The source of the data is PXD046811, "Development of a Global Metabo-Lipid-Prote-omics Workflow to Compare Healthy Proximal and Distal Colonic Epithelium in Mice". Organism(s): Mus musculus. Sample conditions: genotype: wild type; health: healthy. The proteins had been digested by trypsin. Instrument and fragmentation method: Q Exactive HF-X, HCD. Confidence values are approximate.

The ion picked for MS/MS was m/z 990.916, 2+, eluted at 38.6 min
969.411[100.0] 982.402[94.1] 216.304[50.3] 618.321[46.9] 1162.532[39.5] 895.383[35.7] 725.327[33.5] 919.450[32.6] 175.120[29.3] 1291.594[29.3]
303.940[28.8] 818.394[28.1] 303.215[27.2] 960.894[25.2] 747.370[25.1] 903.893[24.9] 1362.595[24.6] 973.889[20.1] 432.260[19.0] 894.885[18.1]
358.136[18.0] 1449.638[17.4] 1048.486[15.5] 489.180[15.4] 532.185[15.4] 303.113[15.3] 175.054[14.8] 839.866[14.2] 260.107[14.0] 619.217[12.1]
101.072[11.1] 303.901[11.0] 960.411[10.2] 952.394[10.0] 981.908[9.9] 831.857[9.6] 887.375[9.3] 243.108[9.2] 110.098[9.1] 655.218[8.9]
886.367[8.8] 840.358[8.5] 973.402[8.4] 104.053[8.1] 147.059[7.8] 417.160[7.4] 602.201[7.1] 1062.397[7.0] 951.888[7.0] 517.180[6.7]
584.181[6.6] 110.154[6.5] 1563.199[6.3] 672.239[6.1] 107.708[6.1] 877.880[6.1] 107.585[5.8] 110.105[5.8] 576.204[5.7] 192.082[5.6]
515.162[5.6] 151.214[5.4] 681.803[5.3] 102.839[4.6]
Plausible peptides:
1) (carb)-MQNDSAENETAEGEEKR	0.90
Modified residues: carbamylation on the N-terminus; Molecular formula: C75H121N25O36S; Share of listed intensity explained: 62%; From protein: Caldesmon 1 (Cald1, E9QA15); Residues: 137-153; Observed mass: 1979.817 Da; Residues the ladder does not order: G13-E14
Peak labels: imm Q at 101.07, imm M at 104.05, a1 at 147.06, b1 at 175.05, y1 at 175.12, internal QN at 243.11, b2 at 303.11, y2 at 303.22, internal QND at 358.14, b3 at 417.16, y3 at 432.26, b4-NH3 at 515.16, b4 at 532.19, y5 at 618.32, b5 at 619.22, b6-H2O at 672.24, y12 2+ at 681.80, y13 2+ at 725.33, y6 at 747.37, y7 at 818.39, y15 2+ at 839.87, y16-H2O 2+ at 894.89, y16-NH3 2+ at 895.38, y16 2+ at 903.89, y8 at 919.45, prec-H2O 2+ at 981.91, prec-NH3 2+ at 982.40, y9 at 1048.49, b9 at 1062.40, y10 at 1162.53, y11 at 1291.59, y12 at 1362.60, y13 at 1449.64